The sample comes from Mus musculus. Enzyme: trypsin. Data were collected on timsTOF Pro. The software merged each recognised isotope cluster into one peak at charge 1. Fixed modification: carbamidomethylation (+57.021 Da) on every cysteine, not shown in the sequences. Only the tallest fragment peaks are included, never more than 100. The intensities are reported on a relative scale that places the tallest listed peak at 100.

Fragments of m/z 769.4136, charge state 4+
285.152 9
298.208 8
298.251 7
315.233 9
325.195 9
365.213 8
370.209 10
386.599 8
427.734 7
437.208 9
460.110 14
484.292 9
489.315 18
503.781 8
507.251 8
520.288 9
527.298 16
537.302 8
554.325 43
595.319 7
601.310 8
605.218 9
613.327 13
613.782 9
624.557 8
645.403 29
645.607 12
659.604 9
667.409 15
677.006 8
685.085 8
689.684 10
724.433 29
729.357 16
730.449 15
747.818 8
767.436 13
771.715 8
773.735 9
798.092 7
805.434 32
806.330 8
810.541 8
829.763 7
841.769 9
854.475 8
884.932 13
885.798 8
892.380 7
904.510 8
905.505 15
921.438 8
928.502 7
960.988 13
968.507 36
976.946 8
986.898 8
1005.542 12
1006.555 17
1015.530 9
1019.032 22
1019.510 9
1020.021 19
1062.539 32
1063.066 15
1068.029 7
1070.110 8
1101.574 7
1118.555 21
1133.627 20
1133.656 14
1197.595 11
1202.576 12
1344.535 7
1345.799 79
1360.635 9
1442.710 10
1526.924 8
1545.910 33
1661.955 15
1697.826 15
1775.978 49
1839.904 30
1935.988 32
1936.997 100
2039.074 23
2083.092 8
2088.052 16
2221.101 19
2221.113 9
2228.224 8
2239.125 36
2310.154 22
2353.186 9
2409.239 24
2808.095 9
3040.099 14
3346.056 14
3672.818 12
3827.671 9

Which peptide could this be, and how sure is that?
{"AILQQLGLNSTCDDSILVKTVCGVVSKR": "99%"}

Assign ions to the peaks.
489.32 → y4
645.40 → y6
805.43 → y7
904.51 → y8
1005.54 → y9
1133.66 → y10
1345.80 → y12
1545.91 → y14
1775.98 → y16
1935.99 → y17
968.51 → y17^2+
1019.03 → y18^2+
1062.54 → y19^2+
298.21 → b3
554.33 → b5
667.41 → b6
724.43 → b7
2221.10 → y20-NH3
537.30 → b5-NH3
370.21 → LQQ internal

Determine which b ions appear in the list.
b3, b5, b6 and b7.

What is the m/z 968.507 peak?
m/z 968.507 is identified as y17^2+, representing the last 17 residues (CDDSILVKTVCGVVSKR), charge 2+.

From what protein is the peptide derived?
Hexokinase-1 (Hk1, P17710), residues 858 to 885.